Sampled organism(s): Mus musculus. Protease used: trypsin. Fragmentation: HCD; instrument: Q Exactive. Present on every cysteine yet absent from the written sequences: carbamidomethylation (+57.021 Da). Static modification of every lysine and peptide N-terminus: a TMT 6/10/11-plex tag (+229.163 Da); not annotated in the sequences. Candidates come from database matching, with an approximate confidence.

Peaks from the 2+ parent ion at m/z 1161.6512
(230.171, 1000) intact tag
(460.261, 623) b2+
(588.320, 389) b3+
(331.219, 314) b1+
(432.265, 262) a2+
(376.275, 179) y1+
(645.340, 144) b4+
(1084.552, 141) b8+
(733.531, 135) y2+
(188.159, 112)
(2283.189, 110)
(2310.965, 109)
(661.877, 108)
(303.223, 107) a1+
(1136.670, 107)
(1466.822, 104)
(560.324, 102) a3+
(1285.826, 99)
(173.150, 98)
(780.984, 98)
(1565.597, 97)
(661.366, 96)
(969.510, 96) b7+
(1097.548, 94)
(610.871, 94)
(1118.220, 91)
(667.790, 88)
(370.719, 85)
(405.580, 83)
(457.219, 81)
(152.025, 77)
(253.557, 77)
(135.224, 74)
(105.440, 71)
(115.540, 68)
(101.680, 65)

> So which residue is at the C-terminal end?
That is lysine (K).

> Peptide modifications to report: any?
No modifications to list.

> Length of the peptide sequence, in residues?
14 residues in total.

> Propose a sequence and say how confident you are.
TEQGPQVDETQFKK, 99%

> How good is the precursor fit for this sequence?
The theoretical m/z is 1161.6491, which gives an error of +1.8 ppm.